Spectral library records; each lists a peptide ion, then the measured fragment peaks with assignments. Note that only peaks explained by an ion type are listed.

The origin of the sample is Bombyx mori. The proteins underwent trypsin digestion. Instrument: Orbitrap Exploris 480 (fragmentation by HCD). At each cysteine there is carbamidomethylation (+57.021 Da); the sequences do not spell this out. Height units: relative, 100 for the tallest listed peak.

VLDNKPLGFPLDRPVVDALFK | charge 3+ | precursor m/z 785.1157
183.150 11 internal PL-CO
185.165 34 a2
211.145 6 internal PL
213.160 17 b2
243.146 16 internal NK
268.167 10 internal PLG
276.171 6 y2-H2O
294.182 42 y2
328.188 12 b3
343.162 5 internal LDN
358.173 7 internal DNK
407.267 5 y3
415.236 10 internal PLGF
442.229 7 b4
478.304 17 y4
522.815 6 y9 2+
553.299 9 b5-NH3
570.328 6 b5
685.398 9 y12 2+
752.096 5 y20 3+
787.445 12 y14 2+
843.987 6 y15 2+
883.517 4 y16-H2O 2+
884.004 4 y16-NH3 2+
888.520 4 y8
892.512 100 y16 2+
938.525 7 b17 2+
956.558 5 y17 2+
974.048 9 b18 2+
1030.590 4 b19 2+
1031.086 6 b19 2+ 13C
1044.620 6 y9
1062.576 4 y19-NH3 2+
1071.103 7 y19 2+
1369.786 16 y12
1573.893 5 y14
ID confidence: almost certain, 99%

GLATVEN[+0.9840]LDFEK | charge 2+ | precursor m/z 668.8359
143.118 100 a2
147.113 56 y1
171.113 72 b2
242.152 25 b3
258.146 11 y2-H2O
325.188 22 b4-H2O
423.227 23 y3
538.252 17 y4
651.329 26 y5
766.365 26 y6
877.398 14 y7-H2O
895.412 73 y7
994.474 32 y8
1095.528 32 y9
1149.548 18 y10-NH3
1166.563 16 y10
ID confidence: almost certain, 99%

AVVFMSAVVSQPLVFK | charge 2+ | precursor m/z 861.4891
171.113 81 b2
183.150 10 internal PL-CO
199.145 8 internal VV
211.145 21 internal PL
216.099 8 internal SQ
219.150 22 internal VF-CO
247.145 26 internal VF
258.146 12 internal SAV
270.182 93 b3
294.182 51 y2
310.214 23 internal PLV
339.207 8 internal QPL
357.217 8 internal SAVV
378.187 8 internal VFM
389.256 13 a4
393.251 20 y3
417.252 22 b4
426.237 9 internal SQPL
548.295 8 b5
603.389 100 y5
635.327 11 b6
688.353 10 b7-H2O
706.362 15 b7
714.428 15 y6-NH3
805.433 11 b8
818.481 51 y7
917.551 54 y8
1016.617 42 y9
1087.657 28 y10
1174.688 62 y11
1305.728 31 y12
1452.794 17 y13
ID confidence: almost certain, 99%